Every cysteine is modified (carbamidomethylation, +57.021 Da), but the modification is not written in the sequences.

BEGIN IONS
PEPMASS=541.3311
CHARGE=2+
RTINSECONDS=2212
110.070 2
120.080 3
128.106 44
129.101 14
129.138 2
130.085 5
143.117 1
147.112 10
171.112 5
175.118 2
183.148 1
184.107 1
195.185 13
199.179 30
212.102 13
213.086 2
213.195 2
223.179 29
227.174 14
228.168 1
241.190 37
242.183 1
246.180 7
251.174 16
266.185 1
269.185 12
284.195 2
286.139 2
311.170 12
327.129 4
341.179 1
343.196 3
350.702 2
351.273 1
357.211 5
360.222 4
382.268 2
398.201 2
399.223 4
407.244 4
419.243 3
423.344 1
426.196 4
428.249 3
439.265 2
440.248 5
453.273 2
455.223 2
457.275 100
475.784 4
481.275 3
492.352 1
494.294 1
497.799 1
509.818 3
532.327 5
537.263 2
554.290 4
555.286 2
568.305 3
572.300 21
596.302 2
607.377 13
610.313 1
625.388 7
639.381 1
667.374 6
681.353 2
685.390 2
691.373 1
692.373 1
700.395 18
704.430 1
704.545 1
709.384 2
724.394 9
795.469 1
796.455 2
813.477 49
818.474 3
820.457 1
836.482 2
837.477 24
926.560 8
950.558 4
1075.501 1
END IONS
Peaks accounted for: 147.11 is y(1) +K; 246.18 is y(2) +V; 360.22 is y(3) +N; 457.28 is y(4) +P; 572.30 is y(5) +D; 700.40 is y(6) +K; 350.70 is y(6)^2+; 813.48 is y(7) +L; 407.24 is y(7)^2+; 926.56 is y(8) +I; 269.19 is b(2) +(ac)-II; 382.27 is b(3) +L; 625.39 is b(5) +KD; 836.48 is b(7) +PN; 129.10 is y(1)-H2O; 130.09 is y(1)-NH3; 228.17 is y(2)-H2O; 343.20 is y(3)-NH3; 439.27 is y(4)-H2O; 440.25 is y(4)-NH3; 554.29 is y(5)-H2O; 795.47 is y(7)-H2O; 796.46 is y(7)-NH3; 251.17 is b(2)-H2O; 492.35 is b(4)-H2O; 607.38 is b(5)-H2O; 704.43 is b(6)-H2O; 818.47 is b(7)-H2O; 128.11 is a(1); 241.19 is a(2); 532.33 is p-H2O^2+; 184.11 is int PN-CO; 199.18 is int IL-CO; 212.10 is int PN; 213.09 is int DP; 227.17 is int IL; 242.18 is int LK; 311.17 is int PNV; 327.13 is int DPN; 341.18 is int KDP; 357.21 is int LKD; 426.20 is int DPNV; 455.22 is int KDPN
Candidates, best first:
* (ac)-IILKDPNVK (prob. 0.90)
Modified residues: acetylation on the N-terminus
Formula: C50H88N12O14
Mass error: -6.1 ppm
Intensity explained: 76%
Protein's organism: Flavobacterium johnsoniae
Order not shown by the fragments: none

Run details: Species of origin: Flavobacterium johnsoniae UW101. Sample details: strain: UW101; material: soluble fraction; extract: SDS-PAGE gel bands, trypsin digest. For digestion, trypsin was used. The instrument used was Orbitrap Fusion Lumos.